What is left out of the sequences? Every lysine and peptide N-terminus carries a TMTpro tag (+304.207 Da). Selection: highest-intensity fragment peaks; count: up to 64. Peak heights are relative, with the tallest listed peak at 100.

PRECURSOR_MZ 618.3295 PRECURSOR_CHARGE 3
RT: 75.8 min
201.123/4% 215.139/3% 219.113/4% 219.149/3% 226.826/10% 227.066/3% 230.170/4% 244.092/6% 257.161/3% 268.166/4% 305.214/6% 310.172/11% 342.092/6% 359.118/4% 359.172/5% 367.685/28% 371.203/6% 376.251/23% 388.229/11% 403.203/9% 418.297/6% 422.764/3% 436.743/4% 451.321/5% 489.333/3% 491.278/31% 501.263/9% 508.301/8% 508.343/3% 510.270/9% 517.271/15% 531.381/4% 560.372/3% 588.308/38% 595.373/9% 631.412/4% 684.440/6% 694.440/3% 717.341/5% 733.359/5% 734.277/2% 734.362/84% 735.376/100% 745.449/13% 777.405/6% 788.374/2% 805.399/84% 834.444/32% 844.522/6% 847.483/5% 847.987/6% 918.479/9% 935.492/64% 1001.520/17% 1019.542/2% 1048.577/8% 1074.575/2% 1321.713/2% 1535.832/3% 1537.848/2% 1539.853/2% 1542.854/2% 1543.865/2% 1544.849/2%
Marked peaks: y_3 = 388.23 | y_4 = 517.27 | y_5 = 588.31 | y_6 = 735.38 | y_7 = 834.44 | y_8 = 935.49 | y_9 = 1048.58 | b_1 = 376.25 | b_2 = 491.28 | b_4 = 734.36 | b_5 = 805.40 | b_6 = 918.48 | y_2-NH3 = 257.16 | y_3-NH3 = 371.20 | b_4-NH3 = 717.34 | b_5-NH3 = 788.37 | b_7-H2O = 1001.52 | a_5 = 777.41 | int(TV) = 201.12 | int(IT) = 215.14 | int(FA) = 219.11 | int(DQ) = 244.09 | int(DQD) = 359.12 | cleaved tag = 305.21
Match: ADQDAITVFAENVR
Est. probability: 99%
Mods: only the fixed ones
Error: +0.8 ppm
Matched intensity: 72%
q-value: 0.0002
Protein: S1 motif domain-containing protein (Bd0954, Q6MPA5)
Protein positions: 303-316
Species: Bdellovibrio bacteriovorus
Probable co-eluting peptide: IAAANVPAFVSGK/3 at m/z 618.38, with y_1 = 451.32 | b_2 = 489.33 | y_2 = 508.34 | b_3 = 560.37 | y_3 = 595.37 | b_4 = 631.41 | y_4 = 694.44 | b_5 = 745.45 | b_6 = 844.52

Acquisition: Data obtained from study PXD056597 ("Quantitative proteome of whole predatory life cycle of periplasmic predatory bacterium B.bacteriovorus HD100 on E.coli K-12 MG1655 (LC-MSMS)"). The sample was sourced from Bdellovibrio bacteriovorus HD100. Recorded for this sample: strain: HD100 and K-12 MG1655; material: cell pellet; genotype: wild type; medium: Ca/HEPES buffer. Proteolytic enzyme: trypsin. Instrument for these spectra: Orbitrap Fusion Lumos.